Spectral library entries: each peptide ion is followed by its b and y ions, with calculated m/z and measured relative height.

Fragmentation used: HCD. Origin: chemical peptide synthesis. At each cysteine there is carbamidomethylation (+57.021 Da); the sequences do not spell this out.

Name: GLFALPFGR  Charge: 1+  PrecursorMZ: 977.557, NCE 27
175.119 56 y1+
232.140 12 y2+
318.181 32 b3+
389.218 90 b4+
476.262 100 y4+
502.302 44 b5+
589.346 22 y5+
599.355 22 b6+
660.383 12 y6+
803.445 12 b8+
807.451 12 y7+

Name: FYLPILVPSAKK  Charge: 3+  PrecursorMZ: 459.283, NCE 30
147.113 4 y1+
265.668 37 y5++
275.208 6 y2+
311.139 20 b2+
315.203 3 y6++
346.245 5 y3+
424.223 13 b3+
433.277 12 y4+
476.813 23 y9++
521.276 12 b4+
530.330 100 y5+
533.355 6 y10++
629.398 12 y6+
634.360 24 b5+
742.482 13 y7+
747.444 13 b6+
855.566 3 y8+
952.619 3 y9+

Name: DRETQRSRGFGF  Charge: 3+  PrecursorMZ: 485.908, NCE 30
166.086 22 y1+
223.108 22 y2+
437.212 100 b7++
528.273 22 y9++
592.794 22 y10++

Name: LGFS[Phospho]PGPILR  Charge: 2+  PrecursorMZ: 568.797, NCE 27
171.113 9 b2+
175.119 11 y1+
288.203 9 y2+
318.181 4 b3+
326.711 6 y6++
410.210 2 y7++
483.744 10 y8++
485.180 10 b4+
498.340 14 y4+
512.255 9 y9++
555.361 17 y5+
652.414 100 y6+
819.412 15 y7+
966.481 3 y8+
1023.502 13 y9+

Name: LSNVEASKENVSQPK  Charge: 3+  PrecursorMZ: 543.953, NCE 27
201.123 17 b2+
244.166 21 y2+
315.166 12 b3+
372.224 1 y3+
414.235 6 b4+
459.256 9 y4+
465.256 4 y8++
508.772 9 y9++
543.277 4 b5+
544.291 55 y10++
558.325 3 y5+
608.812 88 y11++
614.314 1 b6+
658.346 36 y12++
672.367 5 y6+
715.368 78 y13++
758.884 100 y14++
801.410 8 y7+
929.505 2 y8+
1016.537 4 y9+
1072.527 1 b10+
1087.574 4 y10+
1216.617 3 y11+

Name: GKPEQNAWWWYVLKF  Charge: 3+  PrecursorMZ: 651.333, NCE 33
166.086 42 y1+
186.124 58 b2+
294.181 100 y2+
327.664 2 b6++
335.202 2 y5++
363.182 5 b7++
407.265 50 y3+
428.242 3 y6++
456.222 5 b8++
506.334 36 y4+
549.262 2 b9++
642.301 4 b10++
654.321 16 b6+
669.397 63 y5+
725.358 56 b7+
855.476 52 y6+
911.437 45 b8+
1041.556 31 y7+
1097.516 23 b9+
1227.635 6 y8+
1283.596 5 b10+
1446.659 2 b11+

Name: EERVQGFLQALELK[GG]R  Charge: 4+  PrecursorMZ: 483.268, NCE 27
175.119 11 y1+
265.674 3 y3++
330.195 3 y4++
350.175 2 b6++
362.221 4 y8+++
386.737 11 y5++
411.243 1 y9+++
415.194 5 b3+
417.257 27 y2+
422.256 6 y6++
423.709 7 b7++
480.251 15 b8++
486.285 11 y7++
530.341 52 y3+
542.827 16 y8++
544.280 20 b9++
579.799 19 b10++
616.362 5 y9++
636.341 2 b11++
642.321 4 b5+
644.872 9 y10++
659.383 100 y4+
699.342 7 b6+
772.468 33 y5+
843.505 38 y6+
846.410 21 b7+
959.495 12 b8+
971.563 7 y7+
1084.647 1 y8+
1087.553 2 b9+
1158.590 2 b10+

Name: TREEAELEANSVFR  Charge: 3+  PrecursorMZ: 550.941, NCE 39
175.119 25 y1+
258.156 6 b2+
322.187 19 y2+
387.199 3 b3+
421.256 11 y3+
508.288 22 y4+
516.241 24 b4+
587.278 30 b5+
622.331 35 y5+
693.368 41 y6+
716.321 100 b6+
822.410 24 y7+
829.405 22 b7+
935.495 4 y8+
958.448 14 b8+
1029.485 3 b9+

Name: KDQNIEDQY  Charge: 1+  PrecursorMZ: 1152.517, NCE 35
244.129 41 b2+
310.140 21 y2+
372.188 62 b3+
425.167 5 y3+
486.231 47 b4+
554.209 3 y4+
599.315 100 b5+
667.293 4 y5+
728.357 53 b6+
781.336 3 y6+
843.384 90 b7+
909.395 3 y7+
971.443 23 b8+